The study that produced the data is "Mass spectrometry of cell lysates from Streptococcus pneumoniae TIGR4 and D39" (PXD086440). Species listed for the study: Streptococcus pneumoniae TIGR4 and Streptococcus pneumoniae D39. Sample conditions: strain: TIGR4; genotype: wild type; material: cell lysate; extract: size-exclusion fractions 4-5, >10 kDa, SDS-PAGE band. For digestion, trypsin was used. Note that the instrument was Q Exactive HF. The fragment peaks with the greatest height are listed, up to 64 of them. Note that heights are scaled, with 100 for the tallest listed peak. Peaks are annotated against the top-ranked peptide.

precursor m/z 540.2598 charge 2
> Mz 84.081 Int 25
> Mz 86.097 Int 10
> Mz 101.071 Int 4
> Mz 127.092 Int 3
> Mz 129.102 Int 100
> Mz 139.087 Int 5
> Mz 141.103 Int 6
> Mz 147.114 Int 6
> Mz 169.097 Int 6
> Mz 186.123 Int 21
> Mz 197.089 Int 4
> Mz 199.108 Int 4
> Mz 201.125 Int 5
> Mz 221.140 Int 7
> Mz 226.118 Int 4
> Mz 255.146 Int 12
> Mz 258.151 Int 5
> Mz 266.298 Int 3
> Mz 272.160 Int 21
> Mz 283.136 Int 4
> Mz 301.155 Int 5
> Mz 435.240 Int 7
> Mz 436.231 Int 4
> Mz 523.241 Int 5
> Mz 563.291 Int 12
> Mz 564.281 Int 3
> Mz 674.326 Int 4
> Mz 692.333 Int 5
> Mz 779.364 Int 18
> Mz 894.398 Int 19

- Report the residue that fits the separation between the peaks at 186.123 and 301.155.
  The gap comes to 115.032. The residue that fits is aspartate (D), residue mass 115.027.

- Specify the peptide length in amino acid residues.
  Residues: 9.

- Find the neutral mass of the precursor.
  The expression (m/z − 1.00728) × 2 evaluates to 1078.505 Da.

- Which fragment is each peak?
  imm K-NH3 84.08; imm Q 101.07; b(2)-NH3 169.10; b(2) 186.12; y(2)-NH3 255.15; b(3)-H2O 283.14; b(3) 301.16; y(3) 435.24; y(4) 563.29; y(5)-H2O 674.33; y(5) 692.33; y(6) 779.36; y(7) 894.40

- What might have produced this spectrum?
  1. GKDSEQYPR, 99%

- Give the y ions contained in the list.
  y3, y4, y5, y6 and y7.

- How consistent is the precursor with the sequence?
  Referenced to the computed m/z of 540.2594, the error is +0.7 ppm.

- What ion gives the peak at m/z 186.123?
  The m/z 186.123 peak is b(2), meaning the first 2 residues (GK), charge 1+.

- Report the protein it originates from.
  Beta sliding clamp (dnaN, O06672, Streptococcus pneumoniae), residues 117 to 125.